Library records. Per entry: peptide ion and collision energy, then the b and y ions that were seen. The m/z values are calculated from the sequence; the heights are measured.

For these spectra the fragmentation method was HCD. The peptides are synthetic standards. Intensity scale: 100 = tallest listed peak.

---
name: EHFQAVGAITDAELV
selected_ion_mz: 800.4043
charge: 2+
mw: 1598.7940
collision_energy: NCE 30
mass: [840.400, 231.170, 712.341, 953.484, 585.283, 1369.638, 620.801, 477.246, 613.273, 1169.559, 420.704, 527.769, 1240.596, 685.323, 769.363, 118.086, 1054.532, 542.236, 267.109, 414.177]
abundance: [100, 81, 78, 78, 65, 65, 44, 36, 34, 25, 25, 21, 20, 18, 18, 15, 14, 13, 11, 10]
label: ["b8", "y2", "b6", "b9", "b11²⁺", "b13", "b12²⁺", "b9²⁺", "b5", "b11", "b8²⁺", "b10²⁺", "b12", "b13²⁺", "b7", "y1", "b10", "b4", "b2", "b3"]

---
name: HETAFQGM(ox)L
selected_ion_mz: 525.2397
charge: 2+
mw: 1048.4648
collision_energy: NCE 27
mass: [771.342, 386.175, 714.321, 586.262, 357.664, 279.137, 918.377, 336.159, 267.109, 439.194, 459.692, 132.102, 368.156, 464.217, 293.635, 611.286, 682.323, 783.371]
abundance: [100, 85, 44, 37, 32, 26, 25, 23, 21, 20, 13, 12, 6, 5, 4, 3, 1, 1]
label: ["b7", "b7²⁺", "b6", "b5", "b6²⁺", "y2", "b8", "y3", "b2", "b4", "b8²⁺", "y1", "b3", "y4", "b5²⁺", "y5", "y6", "y7"]

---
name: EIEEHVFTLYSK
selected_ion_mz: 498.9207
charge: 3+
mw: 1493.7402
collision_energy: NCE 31
mass: [758.408, 234.145, 397.208, 497.771, 626.814, 611.340, 857.477, 510.292, 147.113, 562.293, 994.536, 683.356, 243.134, 199.108, 255.650, 638.278]
abundance: [100, 92, 91, 79, 67, 65, 60, 44, 36, 23, 11, 7, 7, 6, 4, 3]
label: ["y6", "y2", "y3", "y8²⁺", "y10²⁺", "y5", "y7", "y4", "y1", "y9²⁺", "y8", "y11²⁺", "b2", "y3²⁺", "y4²⁺", "b5"]

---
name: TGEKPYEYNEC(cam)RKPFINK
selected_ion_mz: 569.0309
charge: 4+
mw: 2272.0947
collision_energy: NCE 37
mass: [929.451, 261.156, 261.158, 159.076, 147.113, 653.340, 734.872, 799.393, 805.373, 618.361, 131.081, 880.925, 676.330, 374.240, 531.797, 288.119, 596.319, 490.250, 662.668, 1062.588, 521.308, 724.690, 619.970, 513.267]
abundance: [100, 61, 61, 46, 39, 38, 36, 33, 31, 30, 23, 22, 21, 16, 16, 14, 13, 12, 12, 9, 9, 8, 7, 7]
label: ["y14²⁺", "y2", "y4²⁺", "b2", "y1", "y10²⁺", "y11²⁺", "y12²⁺", "b7", "y5", "y2²⁺", "y13²⁺", "b6", "y3", "y8²⁺", "b3", "y9²⁺", "y11³⁺", "y15³⁺", "y8", "y4", "y17³⁺", "y14³⁺", "b5"]

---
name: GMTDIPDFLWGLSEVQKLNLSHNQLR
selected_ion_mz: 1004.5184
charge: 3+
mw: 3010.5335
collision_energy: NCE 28
mass: [1247.664, 405.144, 1011.548, 518.228, 918.508, 189.069, 1141.624, 1068.090, 981.522, 754.395, 290.117, 833.455, 1199.137, 1094.607, 175.119, 1361.719, 1350.760, 1304.206, 1665.903, 867.480, 1222.702, 1449.828, 667.363, 530.305, 889.997, 1836.009, 416.262, 990.460, 877.376, 611.854, 1578.871, 789.939, 725.418, 1129.580, 675.884, 1778.987, 288.203]
abundance: [100, 25, 16, 15, 12, 9, 7, 6, 6, 5, 5, 4, 4, 4, 3, 3, 3, 3, 3, 3, 3, 2, 2, 2, 2, 2, 1, 1, 1, 1, 1, 1, 1, 1, 1, 1, 1]
label: ["y21²⁺", "b4", "y17²⁺", "b5", "y16²⁺", "b2", "y19²⁺", "y18²⁺", "y8", "y6", "b3", "y14²⁺", "y20²⁺", "y9", "y1", "y23²⁺", "y11", "y22²⁺", "y14", "y7", "y10", "y12", "y5", "y4", "y15²⁺", "y16", "y3", "b9", "b8", "y10²⁺", "y13", "y13²⁺", "y12²⁺", "b20²⁺", "y11²⁺", "y15", "y2"]

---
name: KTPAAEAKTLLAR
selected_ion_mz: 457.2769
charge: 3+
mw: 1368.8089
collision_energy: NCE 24
mass: [570.840, 621.364, 451.277, 573.372, 386.756, 230.150, 472.324, 359.240, 486.795, 522.314, 598.320, 669.357, 701.467, 772.504, 351.237, 175.119, 972.584, 901.547, 287.190, 246.156, 562.837, 797.452, 449.753, 1043.621, 469.277, 506.295, 399.229, 398.240, 299.663, 335.182, 236.666]
abundance: [100, 26, 22, 12, 9, 7, 4, 4, 4, 4, 3, 2, 2, 2, 1, 1, 1, 1, 1, 1, 1, 1, 1, 1, 1, 1, 1, 1, 1, 1, 1]
label: ["y11²⁺", "y12²⁺", "y8²⁺", "y5", "y7²⁺", "b2", "y4", "y3", "y9²⁺", "y10²⁺", "b6", "b7", "y6", "y7", "y6²⁺", "y1", "y9", "y8", "y5²⁺", "y2", "b11²⁺", "b8", "b9²⁺", "y10", "b5", "b10²⁺", "b8²⁺", "b4", "b6²⁺", "b7²⁺", "y4²⁺"]

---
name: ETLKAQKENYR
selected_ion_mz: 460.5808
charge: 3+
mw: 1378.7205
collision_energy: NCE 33
mass: [581.268, 452.225, 518.780, 175.119, 625.846, 709.363, 338.182, 908.458, 454.733, 575.322, 837.421, 355.185, 231.098, 419.214, 400.237]
abundance: [100, 74, 68, 55, 49, 42, 36, 35, 31, 30, 19, 13, 8, 5, 3]
label: ["y4", "y3", "y8²⁺", "y1", "y10²⁺", "y5", "y2", "y7", "y7²⁺", "y9²⁺", "y6", "y5²⁺", "b2", "y6²⁺", "b7²⁺"]

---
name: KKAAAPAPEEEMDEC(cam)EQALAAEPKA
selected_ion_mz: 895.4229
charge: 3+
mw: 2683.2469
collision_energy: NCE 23
mass: [315.203, 1185.533, 1049.975, 1121.012, 586.320, 993.433, 684.827, 957.914, 893.885, 770.441, 444.245, 749.348, 561.793, 829.363, 1085.493, 515.282, 638.398, 699.404, 898.499, 470.309, 627.313, 1027.542, 1023.935, 129.102, 1187.573, 1431.642]
abundance: [100, 86, 53, 51, 48, 45, 42, 36, 32, 31, 31, 30, 30, 29, 28, 28, 27, 26, 26, 22, 17, 15, 14, 12, 11, 9]
label: ["y3", "b22²⁺", "b19²⁺", "b21²⁺", "y6", "b18²⁺", "b13²⁺", "b17²⁺", "b16²⁺", "y8", "y4", "b14²⁺", "b11²⁺", "b15²⁺", "b20²⁺", "y5", "b7", "y7", "y9", "b5", "b12²⁺", "y10", "y18²⁺", "b2²⁺", "y11", "y13"]

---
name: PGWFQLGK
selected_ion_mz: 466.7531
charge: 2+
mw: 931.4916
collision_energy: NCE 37
mass: [204.134, 317.218, 155.081, 341.161, 592.345, 835.446, 147.113, 445.277, 488.229, 616.288, 778.425]
abundance: [100, 98, 61, 60, 53, 53, 47, 30, 28, 18, 17]
label: ["y2", "y3", "b2", "b3", "y5", "y7", "y1", "y4", "b4", "b5", "y6"]

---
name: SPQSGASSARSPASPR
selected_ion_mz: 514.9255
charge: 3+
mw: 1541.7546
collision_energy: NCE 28
mass: [615.813, 679.842, 572.297, 508.268, 185.092, 543.786, 464.752, 400.183, 313.151, 175.119]
abundance: [100, 74, 49, 19, 18, 13, 9, 8, 6, 3]
label: ["y13²⁺", "y14²⁺", "y12²⁺", "y10²⁺", "b2", "y11²⁺", "y9²⁺", "b4", "b3", "y1"]